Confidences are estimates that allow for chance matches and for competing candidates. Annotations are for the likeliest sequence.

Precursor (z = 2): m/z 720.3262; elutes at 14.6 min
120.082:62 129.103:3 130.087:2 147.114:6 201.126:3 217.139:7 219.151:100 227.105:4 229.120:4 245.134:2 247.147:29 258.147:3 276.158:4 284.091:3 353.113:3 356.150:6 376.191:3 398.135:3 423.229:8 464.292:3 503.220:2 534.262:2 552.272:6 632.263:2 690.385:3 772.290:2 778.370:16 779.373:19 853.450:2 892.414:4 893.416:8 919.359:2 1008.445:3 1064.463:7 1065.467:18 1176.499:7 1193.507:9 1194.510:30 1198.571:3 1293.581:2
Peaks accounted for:
  219.151 a2
  120.082 imm(F)
  247.147 b2
  778.370 y6
  1193.507 y10
  423.229 y3
  1064.463 y9
  356.150 int PEE
  552.272 y4
  147.114 y1
  892.414 y7
  227.105 int PE
  229.120 int VE
  276.158 y2
  201.126 int VE-CO
  376.191 b3
  258.147 y2-H2O
  129.103 y1-H2O
  632.263 int PEEFE
  130.087 y1-NH3
  503.220 int PEEF
  534.262 y4-H2O
Plausible peptides: {"FVEGDNPEEFEK": 0.99}
Precursor error: +8.8 ppm
Explained intensity: 70%
Source protein: Homocysteine/cysteine synthase (MET17, P06106)
Protein positions: 131-142
Taxon: Saccharomyces cerevisiae
Measured neutral mass: 1438.638 Da
Order not fixed by the main ion series: F1-V2, G4-D5, P7-E8

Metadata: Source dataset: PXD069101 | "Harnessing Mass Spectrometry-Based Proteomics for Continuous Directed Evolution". The sample was sourced from Saccharomyces cerevisiae. Recorded for this sample: method: nano C18 LC, Orbitrap Fusion DDA, label-free. Digestion: trypsin. Ion dissociation was performed by HCD.